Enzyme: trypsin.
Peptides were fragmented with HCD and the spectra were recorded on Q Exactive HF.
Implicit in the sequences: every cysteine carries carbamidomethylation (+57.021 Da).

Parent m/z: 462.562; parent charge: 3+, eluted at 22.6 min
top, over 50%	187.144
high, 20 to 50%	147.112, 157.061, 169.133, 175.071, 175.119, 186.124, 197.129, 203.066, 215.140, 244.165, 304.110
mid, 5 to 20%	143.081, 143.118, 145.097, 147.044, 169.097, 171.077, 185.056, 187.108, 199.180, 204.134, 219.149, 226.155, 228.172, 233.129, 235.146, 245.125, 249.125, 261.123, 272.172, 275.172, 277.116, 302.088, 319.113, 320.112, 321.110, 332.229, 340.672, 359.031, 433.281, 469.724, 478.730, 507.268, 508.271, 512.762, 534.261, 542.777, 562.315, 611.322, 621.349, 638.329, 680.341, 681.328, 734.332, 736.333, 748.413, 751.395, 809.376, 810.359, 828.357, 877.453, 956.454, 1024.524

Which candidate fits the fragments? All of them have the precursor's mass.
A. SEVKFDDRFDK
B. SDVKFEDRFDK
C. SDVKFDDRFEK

Chosen: B (SDVKFEDRFDK).

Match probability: 99%
What each peak is:
147.11,y1
175.07,a2
185.06,b2-H2O
203.07,b2
340.67,y5(2+)
469.72,y7-H2O(2+)
478.73,y7(2+)
534.26,y8-NH3(2+)
542.78,y8(2+)
680.34,y5
809.38,y6
956.45,y7